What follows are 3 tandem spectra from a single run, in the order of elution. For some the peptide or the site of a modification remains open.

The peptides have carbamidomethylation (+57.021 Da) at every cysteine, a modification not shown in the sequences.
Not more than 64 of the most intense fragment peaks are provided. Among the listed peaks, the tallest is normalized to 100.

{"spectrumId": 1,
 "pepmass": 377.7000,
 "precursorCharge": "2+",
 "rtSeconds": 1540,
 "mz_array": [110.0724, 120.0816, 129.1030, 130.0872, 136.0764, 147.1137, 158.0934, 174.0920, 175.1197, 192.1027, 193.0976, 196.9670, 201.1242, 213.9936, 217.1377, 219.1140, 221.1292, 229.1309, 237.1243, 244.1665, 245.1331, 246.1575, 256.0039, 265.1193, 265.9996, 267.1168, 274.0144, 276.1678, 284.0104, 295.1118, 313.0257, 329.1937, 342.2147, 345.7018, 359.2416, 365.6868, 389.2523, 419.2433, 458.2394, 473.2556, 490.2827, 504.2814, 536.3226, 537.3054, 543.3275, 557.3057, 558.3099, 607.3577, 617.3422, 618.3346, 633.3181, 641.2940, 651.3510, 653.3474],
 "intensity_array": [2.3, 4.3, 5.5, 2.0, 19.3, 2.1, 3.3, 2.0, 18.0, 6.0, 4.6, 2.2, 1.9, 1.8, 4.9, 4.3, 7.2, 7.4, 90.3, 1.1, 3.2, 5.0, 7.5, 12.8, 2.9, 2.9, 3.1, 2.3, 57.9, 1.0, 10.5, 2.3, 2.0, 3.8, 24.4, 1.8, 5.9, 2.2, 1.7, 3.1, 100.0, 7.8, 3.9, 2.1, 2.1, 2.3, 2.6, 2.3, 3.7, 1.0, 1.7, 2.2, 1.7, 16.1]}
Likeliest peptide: TYMLAR [99%]
Molecular formula: C33H55N9O9S; Calculated monoisotopic mass: 753.3843 Da; Precursor mass error: +1.5 ppm; Matched intensity: 63%; Precursor neutral mass: 753.385 Da
Ion assignments: 175.1197 (y1); 246.1575 (y2); 359.2416 (y3); 490.2827 (y4); 653.3474 (y5); 265.1193 (b2); 158.0934 (y1-NH3); 229.1309 (y2-NH3); 342.2147 (y3-NH3); 473.2556 (y4-NH3); 237.1243 (a2); 217.1377 (int ML-CO); 245.1331 (int ML); 267.1168 (int YM-CO); 295.1118 (int YM); 136.0764 (immonium Y)

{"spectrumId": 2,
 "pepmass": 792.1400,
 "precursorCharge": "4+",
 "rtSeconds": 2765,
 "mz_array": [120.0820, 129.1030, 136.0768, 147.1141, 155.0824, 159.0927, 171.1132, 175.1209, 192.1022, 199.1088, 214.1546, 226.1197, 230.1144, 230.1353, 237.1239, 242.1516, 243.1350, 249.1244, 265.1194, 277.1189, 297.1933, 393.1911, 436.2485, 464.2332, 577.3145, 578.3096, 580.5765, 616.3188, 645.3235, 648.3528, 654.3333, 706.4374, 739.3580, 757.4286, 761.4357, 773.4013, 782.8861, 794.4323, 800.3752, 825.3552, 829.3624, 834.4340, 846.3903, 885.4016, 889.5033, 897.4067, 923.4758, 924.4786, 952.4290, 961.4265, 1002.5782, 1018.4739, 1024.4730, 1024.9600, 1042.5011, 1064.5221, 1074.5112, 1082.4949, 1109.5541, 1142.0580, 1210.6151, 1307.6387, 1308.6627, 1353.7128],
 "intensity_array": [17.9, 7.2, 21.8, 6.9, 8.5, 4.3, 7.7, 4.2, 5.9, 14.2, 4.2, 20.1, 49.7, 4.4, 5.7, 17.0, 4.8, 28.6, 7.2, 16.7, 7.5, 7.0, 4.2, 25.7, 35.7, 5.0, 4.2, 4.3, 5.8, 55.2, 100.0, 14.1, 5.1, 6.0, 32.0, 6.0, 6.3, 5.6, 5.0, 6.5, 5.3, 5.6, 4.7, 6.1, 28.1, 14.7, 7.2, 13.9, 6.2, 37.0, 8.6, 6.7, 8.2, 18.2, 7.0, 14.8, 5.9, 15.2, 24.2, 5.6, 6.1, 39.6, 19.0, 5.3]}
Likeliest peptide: YTSDLEQARPQTSGEEELQ(+0.98)LQLALAMSR [65%]; alternatively YTSDLEQARPQ(+0.98)TSGEEELQLQLALAMSR [15%]; alternatively YTSDLEQ(+0.98)ARPQTSGEEELQLQLALAMSR [5%]; alternatively something unlisted [15%]
These differ only in where the modification sits.
Precursor neutral mass: 3164.531 Da
Ion assignments (best match): 175.1209 (y1); 393.1911 (y3); 464.2332 (y4); 577.3145 (y5); 648.3528 (y6); 761.4357 (y7); 889.5033 (y8); 1002.5782 (y9); 265.1194 (b2); 739.3580 (b13^2); 961.4265 (b17^2); 1082.4949 (b19^2); 436.2485 (y8-H2O^2); 952.4290 (b17-H2O^2); 237.1239 (a2); 136.0768 (immonium Y)

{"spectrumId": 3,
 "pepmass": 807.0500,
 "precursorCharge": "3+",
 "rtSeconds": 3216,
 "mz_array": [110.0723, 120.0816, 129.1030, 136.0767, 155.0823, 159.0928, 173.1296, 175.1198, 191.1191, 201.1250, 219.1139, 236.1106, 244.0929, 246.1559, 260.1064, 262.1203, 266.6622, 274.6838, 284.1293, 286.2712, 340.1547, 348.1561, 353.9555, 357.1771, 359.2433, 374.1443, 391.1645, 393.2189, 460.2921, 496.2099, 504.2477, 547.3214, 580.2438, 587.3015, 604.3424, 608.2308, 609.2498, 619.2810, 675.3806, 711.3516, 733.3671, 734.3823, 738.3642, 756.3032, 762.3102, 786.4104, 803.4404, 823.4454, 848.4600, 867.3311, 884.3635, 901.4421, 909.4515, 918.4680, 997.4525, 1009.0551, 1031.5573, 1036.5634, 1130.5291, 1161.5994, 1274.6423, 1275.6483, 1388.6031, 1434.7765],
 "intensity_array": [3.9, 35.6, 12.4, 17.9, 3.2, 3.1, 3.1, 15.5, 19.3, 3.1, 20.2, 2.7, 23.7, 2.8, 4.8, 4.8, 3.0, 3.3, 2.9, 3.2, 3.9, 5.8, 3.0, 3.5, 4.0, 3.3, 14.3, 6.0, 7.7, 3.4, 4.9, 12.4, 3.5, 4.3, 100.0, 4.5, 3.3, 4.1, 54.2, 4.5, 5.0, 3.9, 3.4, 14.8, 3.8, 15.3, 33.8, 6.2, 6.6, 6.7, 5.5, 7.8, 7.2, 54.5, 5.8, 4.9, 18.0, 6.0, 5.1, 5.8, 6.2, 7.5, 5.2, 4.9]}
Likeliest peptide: AFEYNMQIFNELDQAGSTLAR selected as M+1 [80%]; alternatively AFEYNMQIFN(+0.98)ELDQAGSTLAR [5%]
Precursor neutral mass: 2418.128 Da (M+1 peak)
Ion assignments (best match): 175.1198 (y1); 246.1559 (y2); 359.2433 (y3); 460.2921 (y4); 547.3214 (y5); 604.3424 (y6); 675.3806 (y7); 803.4404 (y8); 918.4680 (y9); 1031.5573 (y10); 1274.6423 (y12); 711.3516 (y13^2); 219.1139 (b2); 348.1561 (b3); 756.3032 (b6); 884.3635 (b7); 997.4525 (b8); 786.4104 (y8-NH3); 393.2189 (y8-H2O^2); 901.4421 (y9-NH3); 608.2308 (b5-NH3); 867.3311 (b7-NH3); 191.1191 (a2); 244.0929 (int NE); 260.1064 (int MQ); 262.1203 (int FN); 357.1771 (int NEL); 391.1645 (int FNE); 504.2477 (int IFNE); 120.0816 (immonium F); 136.0767 (immonium Y); 1275.6483 (y12 M+1)

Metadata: Sample: Homo sapiens. The sample was digested using trypsin. The fragments were produced by HCD.